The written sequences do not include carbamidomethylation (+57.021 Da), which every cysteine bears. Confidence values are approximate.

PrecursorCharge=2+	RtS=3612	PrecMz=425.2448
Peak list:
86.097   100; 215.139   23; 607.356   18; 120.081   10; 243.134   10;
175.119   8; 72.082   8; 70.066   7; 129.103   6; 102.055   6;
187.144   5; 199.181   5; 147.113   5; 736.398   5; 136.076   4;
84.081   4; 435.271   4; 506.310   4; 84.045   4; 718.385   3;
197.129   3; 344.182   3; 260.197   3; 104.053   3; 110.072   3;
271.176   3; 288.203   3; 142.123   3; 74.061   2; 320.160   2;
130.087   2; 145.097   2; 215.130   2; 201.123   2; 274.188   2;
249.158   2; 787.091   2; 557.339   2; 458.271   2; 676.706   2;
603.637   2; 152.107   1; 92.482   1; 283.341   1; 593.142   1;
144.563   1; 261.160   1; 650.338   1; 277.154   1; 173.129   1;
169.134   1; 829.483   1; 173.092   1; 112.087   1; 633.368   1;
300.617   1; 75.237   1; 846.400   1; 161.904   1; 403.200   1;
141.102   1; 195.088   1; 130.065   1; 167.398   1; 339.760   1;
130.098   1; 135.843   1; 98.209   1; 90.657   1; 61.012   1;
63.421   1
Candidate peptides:
  LETAFLR: 99%
Modified residues: none
Molecular formula: C39H64N10O11
Monoisotopic mass: 848.4756 Da
Error: -0.7 ppm
Intensity explained: 66%
Backbone bonds with an ion: 6 of 6
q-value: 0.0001
Observed mass: 848.475 Da
Stretches of unproven order: none
Ion assignments:
| m/z | ion |
|---|---|
| 175.119 | y1 +R |
| 288.203 | y2 +L |
| 435.271 | y3 +F |
| 506.310 | y4 +A |
| 607.356 | y5 +T |
| 736.398 | y6 +E |
| 243.134 | b2 +LE |
| 344.182 | b3 +T |
| 271.176 | y2-NH3 |
| 718.385 | y6-H2O |
| 215.139 | a2 |
| 145.097 | int. TA-CO |
| 173.092 | int. TA |
| 261.160 | int. FL |
| 320.160 | int. TAF |
| 74.061 | Imm-T |
| 84.045 | Imm-E-H2O |
| 86.097 | Imm-L/I |
| 102.055 | Imm-E |
| 112.087 | Imm-R-NH3 |
| 120.081 | Imm-F |

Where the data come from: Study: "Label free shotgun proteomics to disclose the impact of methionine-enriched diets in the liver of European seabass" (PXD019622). This one is from Dicentrarchus labrax. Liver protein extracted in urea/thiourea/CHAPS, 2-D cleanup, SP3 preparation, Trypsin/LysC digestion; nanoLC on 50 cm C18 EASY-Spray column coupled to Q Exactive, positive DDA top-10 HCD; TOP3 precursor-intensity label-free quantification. Sample conditions: material: liver; time: 85 days of feeding. Protein digestion was performed with trypsin. MS used: Q Exactive.